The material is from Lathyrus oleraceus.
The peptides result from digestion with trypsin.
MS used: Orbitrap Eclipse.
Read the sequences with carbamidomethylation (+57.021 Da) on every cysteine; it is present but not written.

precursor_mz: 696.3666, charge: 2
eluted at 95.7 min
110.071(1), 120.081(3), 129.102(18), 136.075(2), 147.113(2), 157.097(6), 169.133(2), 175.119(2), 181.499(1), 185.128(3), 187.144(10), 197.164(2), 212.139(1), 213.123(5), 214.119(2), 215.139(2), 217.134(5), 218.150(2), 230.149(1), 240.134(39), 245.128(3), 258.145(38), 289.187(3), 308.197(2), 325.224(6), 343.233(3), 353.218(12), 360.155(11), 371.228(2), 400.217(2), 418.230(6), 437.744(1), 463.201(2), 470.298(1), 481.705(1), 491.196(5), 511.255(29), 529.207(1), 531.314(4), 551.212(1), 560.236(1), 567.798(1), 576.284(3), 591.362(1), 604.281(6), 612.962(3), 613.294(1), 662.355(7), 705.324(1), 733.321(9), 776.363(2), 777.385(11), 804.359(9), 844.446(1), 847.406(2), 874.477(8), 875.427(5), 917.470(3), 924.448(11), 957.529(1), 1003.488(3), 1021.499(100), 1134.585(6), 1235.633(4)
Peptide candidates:
* GVTLPFDMLEAAK 99%
Modified residues: none | Molecular formula: C63H102N14O19S | Share of listed intensity explained: 82% | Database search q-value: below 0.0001 | Measured neutral mass: 1390.719 Da
Explained peaks:
110.071(1) ?, 120.081(3) F immonium, 129.102(18) a2+, 136.075(2) ?, 147.113(2) y1+, 157.097(6) b2+, 169.133(2) ?, 175.119(2) ?, 181.499(1) ?, 185.128(3) ?, 187.144(10) int(TL-CO), 197.164(2) ?, 212.139(1) ?, 213.123(5) ?, 214.119(2) ?, 215.139(2) int(TL), 217.134(5) int(PF-CO), 218.150(2) y2+, 230.149(1) a3+, 240.134(39) b3-H2O+, 245.128(3) int(PF), 258.145(38) b3+, 289.187(3) y3+, 308.197(2) ?, 325.224(6) ?, 343.233(3) a4+, 353.218(12) b4-H2O+, 360.155(11) int(PFD), 371.228(2) b4+, 400.217(2) y4-H2O+, 418.230(6) y4+, 437.744(1) ?, 463.201(2) ?, 470.298(1) ?, 481.705(1) ?, 491.196(5) int(PFDM), 511.255(29) y9++, 529.207(1) ?, 531.314(4) y5+, 551.212(1) ?, 560.236(1) ?, 567.798(1) y10++, 576.284(3) ?, 591.362(1) ?, 604.281(6) int(PFDML), 612.962(3) ?, 613.294(1) ?, 662.355(7) y6+, 705.324(1) ?, 733.321(9) int(PFDMLE), 776.363(2) ?, 777.385(11) y7+, 804.359(9) ?, 844.446(1) ?, 847.406(2) ?, 874.477(8) ?, 875.427(5) ?, 917.470(3) ?, 924.448(11) y8+, 957.529(1) ?, 1003.488(3) y9-H2O+, 1021.499(100) y9+, 1134.585(6) y10+, 1235.633(4) y11+